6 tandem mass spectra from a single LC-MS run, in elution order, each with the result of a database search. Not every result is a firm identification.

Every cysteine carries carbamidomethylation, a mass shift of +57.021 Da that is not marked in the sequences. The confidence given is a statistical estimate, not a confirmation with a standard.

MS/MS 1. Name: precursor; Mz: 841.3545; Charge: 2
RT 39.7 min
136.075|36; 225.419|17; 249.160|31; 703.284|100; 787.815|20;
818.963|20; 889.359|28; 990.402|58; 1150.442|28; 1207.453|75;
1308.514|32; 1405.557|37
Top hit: IYPTGCTTCCTGYK
Confidence: 0.90
Precursor error: -0.1 ppm; Cleavages seen: 6 of 13; Observed mass: 1680.694 Da; Order not fixed by the main ion series: I1-Y2, T8-K14
Ion assignments: 889.359 [y7] | 990.402 [y8] | 1150.442 [y9] | 1207.453 [y10] | 1308.514 [y11] | 1405.557 [y12] | 703.284 [y12²⁺] | 249.160 [a2] | 136.075 [immonium Y]

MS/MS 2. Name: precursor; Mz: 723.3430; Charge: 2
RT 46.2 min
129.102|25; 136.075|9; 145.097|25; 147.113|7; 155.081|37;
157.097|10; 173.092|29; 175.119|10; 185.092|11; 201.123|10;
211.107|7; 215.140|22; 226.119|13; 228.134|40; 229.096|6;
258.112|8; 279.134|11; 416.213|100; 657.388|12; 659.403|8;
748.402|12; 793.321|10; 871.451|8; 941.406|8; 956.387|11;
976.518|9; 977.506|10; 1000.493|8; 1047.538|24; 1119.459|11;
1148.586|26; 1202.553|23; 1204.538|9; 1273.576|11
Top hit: ATASDEDLNLPGDK
Confidence: 0.90
Precursor error: +2.3 ppm; Cleavages seen: 6 of 13; Protein: Dolichyl-diphosphooligosaccharide--protein glycosyltransferase subunit 2 (A0A3Q7H898); Observed mass: 1444.671 Da; Order not fixed by the main ion series: A1-T2, S4-D5, D7-L10, P11-D13
Ion assignments: 147.113 [y1] | 416.213 [y4] | 871.451 [y8] | 1000.493 [y9] | 1202.553 [y11] | 173.092 [b2] | 129.102 [y1-H2O] | 155.081 [b2-H2O] | 226.119 [b3-H2O] | 145.097 [a2] | 228.134 [int. LN]

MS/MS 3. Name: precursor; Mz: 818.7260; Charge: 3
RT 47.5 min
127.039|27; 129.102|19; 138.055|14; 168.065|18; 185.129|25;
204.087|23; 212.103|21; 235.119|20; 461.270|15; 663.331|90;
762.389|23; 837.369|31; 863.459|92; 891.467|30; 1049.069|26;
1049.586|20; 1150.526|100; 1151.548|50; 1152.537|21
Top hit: ALEPHTEIGSDPNTETVSDSVQK
Confidence: 0.90
Precursor error: +0.2 ppm; Cleavages seen: 7 of 22; Protein: K Homology domain-containing protein (LOC101264287, A0A3Q7IWI2); Observed mass: 2453.156 Da; Order not fixed by the main ion series: A1-L2, E3-I8, G9-D11, P12-E15, S18-D19, S20-K23
Ion assignments: 461.270 [y4] | 663.331 [y6] | 762.389 [y7] | 863.459 [y8] | 185.129 [b2] | 891.467 [b8] | 1150.526 [b11] | 129.102 [y1-H2O] | 212.103 [int. PN] | 235.119 [int. PH]

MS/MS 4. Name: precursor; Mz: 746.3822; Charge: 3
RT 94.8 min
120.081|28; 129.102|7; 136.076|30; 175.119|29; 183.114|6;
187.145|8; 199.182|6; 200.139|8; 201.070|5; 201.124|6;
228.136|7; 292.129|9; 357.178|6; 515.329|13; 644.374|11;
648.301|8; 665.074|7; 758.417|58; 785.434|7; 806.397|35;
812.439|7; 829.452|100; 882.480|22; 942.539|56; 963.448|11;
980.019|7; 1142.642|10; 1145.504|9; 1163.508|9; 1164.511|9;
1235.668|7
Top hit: QVEYQLSDMSLLANENLLR as its M+1 isotope
Confidence: 0.99
Cleavages seen: 11 of 18; Protein: HTH myb-type domain-containing protein (A0A3Q7EST3); Observed mass: 2236.125 Da (M+1 peak); Order not fixed by the main ion series: Q1-V2, Y4-Q5, L6-D8, S10-L11, N16-L18
Ion assignments: 175.119 [y1] | 515.329 [y4] | 644.374 [y5] | 758.417 [y6] | 829.452 [y7] | 942.539 [y8] | 1142.642 [y10] | 228.136 [b2] | 357.178 [b3] | 648.301 [b5] | 963.448 [b8] | 1163.508 [b10-H2O] | 200.139 [a2] | 183.114 [int. LS-H2O] | 201.124 [int. LS] | 292.129 [int. YQ] | 136.076 [immonium Y] | 1164.511 [b10-H2O+i]

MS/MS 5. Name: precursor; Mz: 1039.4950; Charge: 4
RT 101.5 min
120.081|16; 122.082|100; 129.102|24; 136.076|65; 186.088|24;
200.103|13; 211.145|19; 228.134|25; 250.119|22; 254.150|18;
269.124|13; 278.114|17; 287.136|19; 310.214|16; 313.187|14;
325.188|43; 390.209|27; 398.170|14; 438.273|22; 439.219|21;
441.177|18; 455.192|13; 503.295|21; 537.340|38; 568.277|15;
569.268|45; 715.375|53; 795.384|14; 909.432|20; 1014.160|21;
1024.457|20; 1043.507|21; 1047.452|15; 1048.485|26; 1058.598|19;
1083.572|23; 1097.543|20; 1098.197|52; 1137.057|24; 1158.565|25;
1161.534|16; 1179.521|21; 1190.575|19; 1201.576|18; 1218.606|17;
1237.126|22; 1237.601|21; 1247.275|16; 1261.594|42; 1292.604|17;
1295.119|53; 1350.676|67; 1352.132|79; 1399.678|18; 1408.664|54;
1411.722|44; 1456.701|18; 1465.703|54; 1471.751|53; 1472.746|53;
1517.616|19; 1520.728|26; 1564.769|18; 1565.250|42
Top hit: ANTEGINYYAQLIDDAEGLEKIENLQSHDNNEIYEK as its M+1 isotope
Confidence: 0.85
Cleavages seen: 12 of 35; Protein: Importin subunit alpha (LOC101257502, A0A3Q7EFC3); Observed mass: 4153.951 Da (M+1 peak); Order not fixed by the main ion series: A1-N2, E4-Y9, A10-L12, D14-A16, G18-S27, N31-I33, Y34-K36
Ion assignments: 439.219 [y3] | 795.384 [y6] | 909.432 [y7] | 1024.457 [y8] | 1161.534 [y9] | 1137.057 [y19²⁺] | 1201.576 [y20²⁺] | 1352.132 [y23²⁺] | 1408.664 [y24²⁺] | 1564.769 [y27²⁺] | 1043.507 [y27³⁺] | 186.088 [b2] | 287.136 [b3] | 129.102 [y1-H2O] | 1399.678 [y24-H2O²⁺] | 1456.701 [y25-NH3²⁺] | 1520.728 [y26-NH3²⁺] | 269.124 [b3-H2O] | 398.170 [b4-H2O] | 455.192 [b5-H2O] | 568.277 [b6-H2O] | 313.187 [int. AQL] | 441.177 [int. NYY] | 136.076 [immonium Y]

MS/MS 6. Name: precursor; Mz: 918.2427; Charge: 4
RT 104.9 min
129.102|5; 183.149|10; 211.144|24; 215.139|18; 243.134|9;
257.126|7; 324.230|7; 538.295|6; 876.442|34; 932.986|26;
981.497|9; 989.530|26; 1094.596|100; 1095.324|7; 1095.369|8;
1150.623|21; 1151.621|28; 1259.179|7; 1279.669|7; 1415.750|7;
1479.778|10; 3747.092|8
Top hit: EIIEKENPSITN(deam)IPILLSGSPITLDYLCDRVR
Confidence: 0.40
Lower-ranked matches: EIIEKENPSITNIPILLSGSPITLDYLCDRVR as its M+1 isotope, probability 0.10; EIIEKEN(deam)PSITNIPILLSGSPITLDYLCDRVR, probability 0.05
Either deamidation, or the instrument picked a heavier isotope.
Observed mass: 3668.942 Da
Ion assignments for the leading candidate: 981.497 [y7] | 876.442 [y15²⁺] | 932.986 [y16²⁺] | 989.530 [y17²⁺] | 1094.596 [y19²⁺] | 1259.179 [y22²⁺] | 243.134 [b2] | 215.139 [a2] | 183.149 [int. IP-CO] | 211.144 [int. IP] | 324.230 [int. IPI]

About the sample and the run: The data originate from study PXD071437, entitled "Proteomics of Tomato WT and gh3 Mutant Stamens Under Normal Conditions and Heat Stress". The sample was taken from Solanum lycopersicum. The protease here was trypsin. Instrument used: Q Exactive.